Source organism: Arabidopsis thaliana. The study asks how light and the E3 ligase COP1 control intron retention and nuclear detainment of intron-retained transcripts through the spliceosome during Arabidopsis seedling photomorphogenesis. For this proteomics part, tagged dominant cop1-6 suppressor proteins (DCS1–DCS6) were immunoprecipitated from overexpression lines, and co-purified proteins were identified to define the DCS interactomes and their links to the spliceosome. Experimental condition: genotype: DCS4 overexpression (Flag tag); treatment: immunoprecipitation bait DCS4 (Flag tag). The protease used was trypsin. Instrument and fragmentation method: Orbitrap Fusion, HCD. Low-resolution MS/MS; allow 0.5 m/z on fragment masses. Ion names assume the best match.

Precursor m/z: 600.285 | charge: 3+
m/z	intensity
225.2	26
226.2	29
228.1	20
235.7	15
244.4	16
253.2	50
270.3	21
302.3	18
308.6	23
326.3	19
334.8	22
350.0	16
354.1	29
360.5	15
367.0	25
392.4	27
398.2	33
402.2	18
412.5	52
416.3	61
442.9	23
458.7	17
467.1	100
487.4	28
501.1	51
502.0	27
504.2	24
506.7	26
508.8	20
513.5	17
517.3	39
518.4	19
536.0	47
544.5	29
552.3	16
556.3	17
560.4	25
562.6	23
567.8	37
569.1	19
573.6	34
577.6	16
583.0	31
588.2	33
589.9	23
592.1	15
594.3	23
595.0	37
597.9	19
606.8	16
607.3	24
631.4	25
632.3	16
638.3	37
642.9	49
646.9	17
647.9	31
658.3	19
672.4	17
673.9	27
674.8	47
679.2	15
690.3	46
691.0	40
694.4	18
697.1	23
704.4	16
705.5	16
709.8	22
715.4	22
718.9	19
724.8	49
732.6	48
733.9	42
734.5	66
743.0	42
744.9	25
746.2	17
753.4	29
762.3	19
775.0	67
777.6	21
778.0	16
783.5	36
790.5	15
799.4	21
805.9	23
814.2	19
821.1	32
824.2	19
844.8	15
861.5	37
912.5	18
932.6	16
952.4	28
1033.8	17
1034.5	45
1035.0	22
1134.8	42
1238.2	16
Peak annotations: 416.3 y4 | 544.5 y5 | 631.4 y6 | 732.6 y7 | 367.0 y7++ | 861.5 y8 | 932.6 y9 | 467.1 y9++ | 1033.8 y10 | 517.3 y10++ | 1134.8 y11 | 567.8 y11++ | 646.9 y13++ | 690.3 y14++ | 733.9 y15++ | 777.6 y16++ | 821.1 y17++ | 594.3 b7 | 715.4 y7-NH3 | 228.1 b3-H2O | 402.2 b5-H2O
Leading candidate: ASSSSSSATTAETSKPSGR
ID confidence: almost certain, 99%
Modified residues: none; Calculated monoisotopic mass: 1797.8341 Da; Bonds covered: 14 of 18; Specificity: one end was not made by the enzyme